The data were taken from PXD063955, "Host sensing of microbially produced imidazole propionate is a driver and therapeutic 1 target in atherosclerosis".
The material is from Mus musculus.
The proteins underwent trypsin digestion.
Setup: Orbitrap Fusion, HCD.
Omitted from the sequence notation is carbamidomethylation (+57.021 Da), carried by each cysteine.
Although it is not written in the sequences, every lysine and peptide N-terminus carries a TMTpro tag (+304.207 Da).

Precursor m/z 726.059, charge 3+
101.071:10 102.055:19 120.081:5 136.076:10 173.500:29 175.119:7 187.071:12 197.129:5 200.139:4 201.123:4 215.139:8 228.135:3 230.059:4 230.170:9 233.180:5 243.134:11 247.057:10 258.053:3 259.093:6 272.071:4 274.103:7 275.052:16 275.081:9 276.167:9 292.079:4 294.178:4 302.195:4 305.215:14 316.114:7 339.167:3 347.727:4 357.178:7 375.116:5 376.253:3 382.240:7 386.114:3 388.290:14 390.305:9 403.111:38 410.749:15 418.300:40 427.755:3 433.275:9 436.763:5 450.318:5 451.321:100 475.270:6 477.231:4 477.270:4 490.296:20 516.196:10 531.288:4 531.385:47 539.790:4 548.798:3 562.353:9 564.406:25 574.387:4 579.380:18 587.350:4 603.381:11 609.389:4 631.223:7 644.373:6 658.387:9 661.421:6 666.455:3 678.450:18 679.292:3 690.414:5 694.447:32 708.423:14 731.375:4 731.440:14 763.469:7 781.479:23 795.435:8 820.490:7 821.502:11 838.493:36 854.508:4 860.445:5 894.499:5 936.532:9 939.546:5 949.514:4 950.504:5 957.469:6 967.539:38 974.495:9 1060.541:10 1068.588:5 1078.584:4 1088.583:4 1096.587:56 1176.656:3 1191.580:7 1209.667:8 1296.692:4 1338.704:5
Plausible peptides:
1. IIYSGEELECNLK - fairly confident
Formula: C84[13C]14H160N18[15N]4O30S; Theoretical neutral mass: 2175.1743 Da; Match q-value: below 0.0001; Protein match: Fibronectin type III domain-containing protein 3B (Fndc3b, Q6NWW9); Location: 334-346; Taxon: Mus musculus
Ion assignments: 451.321 [y1], 564.406 [y2], 678.450 [y3], 418.300 [b1], 531.385 [b2], 694.447 [b3], 781.479 [b4], 838.493 [b5], 967.539 [b6], 1096.587 [b7], 1209.667 [b8], 1338.704 [b9], 661.421 [y3-NH3], 950.504 [y5-NH3], 763.469 [b4-H2O], 820.490 [b5-H2O], 1078.584 [b7-H2O], 390.305 [a1], 666.455 [a3], 939.546 [a6], 1068.588 [a7], 187.071 [int(GE)], 200.139 [int(NL-CO)], 215.139 [int(EL-CO)], 228.135 [int(NL)], 243.134 [int(EL)], 259.093 [int(EE)], 274.103 [int(SGE)], 275.081 [int(CN)], 316.114 [int(GEE)], 102.055 [imm E], 136.076 [imm Y], 305.215 [cleaved tag]